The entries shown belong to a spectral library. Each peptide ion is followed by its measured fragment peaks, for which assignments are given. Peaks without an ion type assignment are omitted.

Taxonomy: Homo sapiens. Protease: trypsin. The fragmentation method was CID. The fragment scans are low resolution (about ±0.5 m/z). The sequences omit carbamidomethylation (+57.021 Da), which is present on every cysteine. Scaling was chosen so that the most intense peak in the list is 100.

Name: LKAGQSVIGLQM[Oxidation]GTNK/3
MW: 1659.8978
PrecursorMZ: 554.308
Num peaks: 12
419.30 43 y4
432.65 33 y8^2+
489.38 100 y9^2+
566.32 39 y5
622.13 32 b12^2+
684.38 82 b7
694.30 76 y6
695.29 27 y6 isotope
797.55 32 b8
864.46 80 y8
865.51 30 y8 isotope
977.46 41 y9
Assignment confidence: confident

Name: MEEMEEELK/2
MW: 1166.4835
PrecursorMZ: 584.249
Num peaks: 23
260.22 9 y2
371.33 3 y3-H2O
389.25 20 y3
390.14 9 b3
500.32 4 y4-H2O
503.14 6 b4-H2O
518.33 57 y4
519.30 11 y4 isotope
521.19 77 b4
522.18 15 b4 isotope
575.32 38 prec-H2O^2+
629.34 11 y5-H2O
632.22 6 b5-H2O
647.34 100 y5
648.35 27 y5 isotope
650.17 44 b5
651.31 9 b5 isotope
779.24 19 b6
780.41 4 b6 isotope
908.20 21 b7
909.37 7 b7 isotope
1021.38 83 b8
1022.43 29 b8 isotope
Assignment confidence: confident